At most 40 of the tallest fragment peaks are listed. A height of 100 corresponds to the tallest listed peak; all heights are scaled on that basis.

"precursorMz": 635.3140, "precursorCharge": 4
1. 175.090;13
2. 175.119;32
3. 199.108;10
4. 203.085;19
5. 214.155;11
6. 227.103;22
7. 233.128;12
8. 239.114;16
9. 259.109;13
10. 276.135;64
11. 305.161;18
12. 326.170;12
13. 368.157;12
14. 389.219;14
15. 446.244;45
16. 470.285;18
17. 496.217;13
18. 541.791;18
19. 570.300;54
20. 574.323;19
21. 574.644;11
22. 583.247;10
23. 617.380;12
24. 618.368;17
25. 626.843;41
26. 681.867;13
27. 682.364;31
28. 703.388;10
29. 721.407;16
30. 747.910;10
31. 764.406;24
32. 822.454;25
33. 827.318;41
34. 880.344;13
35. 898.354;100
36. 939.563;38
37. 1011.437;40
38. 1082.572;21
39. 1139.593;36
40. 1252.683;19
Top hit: THEQSEDAIFQLGPYTFKPAMK, 99%
Calculated monoisotopic mass: 2537.2261 Da
Matched intensity: 72%
Cleavages seen: 13 of 21
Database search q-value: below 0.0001
Species: Paracoccus denitrificans
Neutral mass: 2537.227 Da
Annotated peaks: 175.09: internal AM-CO; 203.09: internal AM; 239.11: b2; 276.14: internal FQ; 368.16: b3; 389.22: internal IFQ; 446.24: y4; 496.22: b4; 541.79: y9++; 570.30: y10++; 583.25: b5; 626.84: y11++; 681.87: y12-H2O++; 682.36: y12-NH3++; 721.41: y6; 764.41: y13++; 822.45: y7; 827.32: b7; 880.34: b8-H2O; 898.35: b8; 1011.44: b9; 1082.57: y9; 1139.59: y10; 1252.68: y11

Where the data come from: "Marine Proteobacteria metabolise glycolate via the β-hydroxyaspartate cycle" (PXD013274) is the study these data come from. The sample originates from Paracoccus denitrificans PD1222. Enzyme: trypsin. Acquisition instrument: Q Exactive.